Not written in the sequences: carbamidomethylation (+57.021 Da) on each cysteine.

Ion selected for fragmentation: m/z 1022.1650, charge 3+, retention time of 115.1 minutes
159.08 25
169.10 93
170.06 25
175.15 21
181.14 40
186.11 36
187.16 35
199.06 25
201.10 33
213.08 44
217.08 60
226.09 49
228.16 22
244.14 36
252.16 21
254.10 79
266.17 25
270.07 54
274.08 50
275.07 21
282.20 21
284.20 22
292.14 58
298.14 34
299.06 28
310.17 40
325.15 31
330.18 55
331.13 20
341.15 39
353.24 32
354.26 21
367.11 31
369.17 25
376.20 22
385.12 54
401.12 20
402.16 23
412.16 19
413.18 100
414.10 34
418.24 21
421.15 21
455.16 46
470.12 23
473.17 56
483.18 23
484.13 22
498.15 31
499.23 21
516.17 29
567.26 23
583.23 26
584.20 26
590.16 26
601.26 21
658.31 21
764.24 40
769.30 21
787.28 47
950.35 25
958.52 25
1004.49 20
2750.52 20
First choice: ANTDKKEYAPAEDPGVVSVSEIYQYYK [90%]
PTMs: none; Calculated monoisotopic mass: 3063.4713 Da; Error: +0.6 ppm; Intensity explained: 34%; From protein: Transaldolase B (talB, P0A871); Location: 188-214; Precursor neutral mass: 3063.473 Da; Residues whose order the peaks leave open: A1-N2, T3-D4, A9-I22, Y26-K27
Peak identities: 169.10 = b2-NH3 | 292.14 = y2-H2O | 473.17 = y3 | 330.18 = b6++ | 270.07 = b3-NH3 | 385.12 = b4-NH3 or b7-H2O++ | 787.28 = b7 | 455.16 = y3-H2O | 764.24 = y5 | 310.17 = y2 | 186.11 = b2 | 583.23 = y4-H2O | 950.35 = b8 | 402.16 = b4 | 769.30 = b7-H2O | 658.31 = b6 | 601.26 = y4 | 1004.49 = b9-NH3

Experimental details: Species sampled: Escherichia coli. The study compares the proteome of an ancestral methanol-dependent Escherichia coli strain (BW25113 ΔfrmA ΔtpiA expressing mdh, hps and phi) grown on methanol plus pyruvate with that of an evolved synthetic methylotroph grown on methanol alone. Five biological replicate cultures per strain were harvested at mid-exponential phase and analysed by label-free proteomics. Sample details: material: cells. Digestion: trypsin. MS instrument: Orbitrap Fusion Lumos. Fragment m/z values are accurate only to about 0.5.